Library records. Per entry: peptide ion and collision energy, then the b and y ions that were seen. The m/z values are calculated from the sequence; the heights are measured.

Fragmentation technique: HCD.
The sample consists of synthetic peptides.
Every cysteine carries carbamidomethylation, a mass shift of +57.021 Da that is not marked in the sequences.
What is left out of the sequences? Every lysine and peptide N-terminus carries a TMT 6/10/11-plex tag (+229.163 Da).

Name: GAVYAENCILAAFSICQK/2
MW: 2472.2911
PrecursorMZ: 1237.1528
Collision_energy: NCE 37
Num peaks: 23
287.192 20 b1
358.229 80 b2
376.276 50 y1
457.297 100 b3
504.334 28 y2
620.361 79 b4
664.365 73 y3
691.398 39 b5
777.449 23 y4
820.440 45 b6
864.481 35 y5
934.483 21 b7
1011.549 28 y6
1082.587 34 y7
1094.514 33 b8
1153.624 25 y8
1207.598 21 b9
1266.708 21 y9
1320.682 16 b10
1379.792 3 y10
1391.719 14 b11
1462.756 6 b12
1539.823 4 y11

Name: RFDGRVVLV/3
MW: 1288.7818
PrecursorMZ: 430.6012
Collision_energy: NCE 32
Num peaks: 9
118.086 32 y1
193.639 19 b1(2+)
231.170 25 y2
324.687 100 b3(2+)
480.782 12 b6(2+)
530.317 24 b7(2+)
586.859 16 b8(2+)
642.430 43 y6
757.457 6 y7

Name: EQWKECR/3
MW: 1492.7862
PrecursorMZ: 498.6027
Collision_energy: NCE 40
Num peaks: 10
175.119 86 y1
335.150 100 y2
359.213 35 b1
464.192 10 y3
487.271 40 b2
504.268 13 y5(2+)
515.808 54 b4(2+)
568.298 22 y6(2+)
580.329 62 b5(2+)
673.351 14 b3

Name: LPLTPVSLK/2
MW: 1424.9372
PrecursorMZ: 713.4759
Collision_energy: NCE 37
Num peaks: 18
343.254 100 b1
376.276 27 y1
386.760 5 y5(2+)
437.284 3 y6(2+)
440.307 5 b2
489.360 11 y2
542.352 4 y8(2+)
553.391 13 b3
576.392 25 y3
654.439 21 b4
675.460 5 y4
772.513 73 y5
850.560 3 b6
873.561 17 y6
937.592 2 b7
986.645 5 y7
1050.676 2 b8
1083.698 75 y8

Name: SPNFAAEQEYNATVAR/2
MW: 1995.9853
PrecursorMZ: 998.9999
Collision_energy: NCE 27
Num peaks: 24
175.119 18 y1
246.156 8 y2
317.202 100 b1
345.224 5 y3
446.272 5 y4
517.309 5 y5
528.298 11 b3
631.352 6 y6
675.366 16 b4
746.403 21 b5
794.416 22 y7
817.441 16 b6
840.902 37 y15(2+)
923.458 7 y8
946.483 20 b7
1051.517 20 y9
1074.542 7 b8
1180.559 12 y10
1203.584 13 b9
1251.596 15 y11
1322.634 15 y12
1366.648 5 b10
1469.702 6 y13
1680.798 24 y15

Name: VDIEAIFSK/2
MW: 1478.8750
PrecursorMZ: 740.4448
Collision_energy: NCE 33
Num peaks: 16
329.239 40 b1
376.276 23 y1
444.266 100 b2
463.308 37 y2
557.350 24 b3
610.376 53 y3
686.392 42 b4
723.460 26 y4
757.429 45 b5
794.497 34 y5
870.513 37 b6
923.540 27 y6
1017.582 13 b7
1036.624 33 y7
1104.614 5 b8
1151.651 28 y8

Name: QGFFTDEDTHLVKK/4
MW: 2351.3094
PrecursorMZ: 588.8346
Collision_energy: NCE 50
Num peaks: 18
120.081 100 imm. F
358.229 34 b1
367.270 6 y2(2+)
376.276 26 y1
415.250 65 b2
416.805 18 y3(2+)
473.347 20 y4(2+)
541.876 3 y5(2+)
562.319 51 b3
592.400 1 y6(2+)
709.387 12 b4
733.534 4 y2
810.435 3 b5
832.602 4 y3
925.462 8 b6
945.686 2 y4
1054.504 1 b7
1169.531 4 b8

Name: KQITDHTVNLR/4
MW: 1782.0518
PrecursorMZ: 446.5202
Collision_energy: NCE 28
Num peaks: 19
175.119 9 y1
288.203 3 y2
294.218 2 b1(2+)
358.247 9 b2(2+)
370.214 4 y6(2+)
394.573 12 b6(3+)
402.246 22 y3
414.789 6 b3(2+)
428.255 6 b7(3+)
465.313 6 b4(2+)
499.293 2 b9(3+)
501.314 29 y4
522.826 100 b5(2+)
536.987 5 b10(3+)
591.356 8 b6(2+)
602.362 27 y5
739.421 3 y6
854.448 1 y7
1044.645 1 b5

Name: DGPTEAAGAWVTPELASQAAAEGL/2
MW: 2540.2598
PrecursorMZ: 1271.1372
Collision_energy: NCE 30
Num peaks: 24
318.166 3 y3
345.197 7 b1
389.203 4 y4
402.219 2 b2
460.240 4 y5
531.277 7 y6
600.319 3 b4
659.336 3 y7
729.362 12 b5
746.368 5 y8
800.399 15 b6
871.436 25 b7
928.457 12 b8
999.494 66 b9
1156.584 31 y12
1185.574 51 b10
1257.632 14 y13
1284.642 100 b11
1385.690 99 b12
1542.780 4 y15
1611.785 6 b14
1724.869 8 b15
1795.906 9 b16
1882.938 4 b17

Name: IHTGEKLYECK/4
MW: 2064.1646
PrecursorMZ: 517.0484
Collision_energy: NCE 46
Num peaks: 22
240.660 45 b2(2+)
268.657 2 y2(2+)
291.184 19 b3(2+)
319.695 25 b4(2+)
343.254 100 b1
375.566 23 b6(3+)
376.276 65 y1
384.216 27 b5(2+)
413.260 1 b7(3+)
480.313 55 b2
536.306 61 y2
562.845 20 b6(2+)
581.361 5 b3
619.387 4 b7(2+)
638.382 6 b4
649.881 3 y6(2+)
665.349 39 y3
742.913 4 y8(2+)
767.425 9 b5
793.437 2 y9(2+)
828.412 19 y4
941.496 5 y5

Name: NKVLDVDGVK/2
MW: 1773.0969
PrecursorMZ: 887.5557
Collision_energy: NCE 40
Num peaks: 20
344.213 12 b1
376.276 63 y1
475.344 8 y2
514.829 11 b5(2+)
532.366 100 y3
621.877 7 b7(2+)
647.393 12 y4
650.387 5 b8(2+)
701.471 50 b2
746.461 26 y5
800.539 27 b3
861.488 12 y6
913.624 16 b4
974.572 11 y7
1028.651 78 b5
1073.640 7 y8
1127.719 5 b6
1242.746 43 b7
1299.767 12 b8
1398.836 8 b9